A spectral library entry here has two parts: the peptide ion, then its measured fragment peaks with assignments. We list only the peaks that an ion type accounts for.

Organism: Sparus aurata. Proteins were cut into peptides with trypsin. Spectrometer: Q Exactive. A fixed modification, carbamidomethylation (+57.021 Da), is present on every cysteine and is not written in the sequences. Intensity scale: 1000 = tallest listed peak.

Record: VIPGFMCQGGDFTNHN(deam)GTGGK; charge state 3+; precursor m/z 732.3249
155.081 (847) internal PG
185.165 (1000) a2
204.134 (138) y2
205.097 (138) internal GF
213.160 (252) b2
261.155 (213) y3
289.096 (159) internal CQ
292.078 (133) internal MC
302.150 (885) internal PGF
362.203 (120) y4
419.224 (835) y5
433.189 (193) internal PGFM
516.240 (135) y6-18
534.251 (874) y6
593.221 (158) internal PGFMC
661.608 (237) y19^3+
671.312 (392) y7
721.280 (167) internal PGFMCQ
767.301 (116) y15-17^2+
775.813 (195) y15^2+
776.320 (206) y15^2+ isotope
785.350 (317) y8
841.333 (120) y16^2+
886.396 (162) y9
991.907 (209) y19^2+
992.415 (350) y19^2+ isotope
1033.468 (311) y10
1205.516 (136) y12
1262.533 (376) y13
1373.568 (176) y14-17
1390.590 (122) y14
Reliability: 99%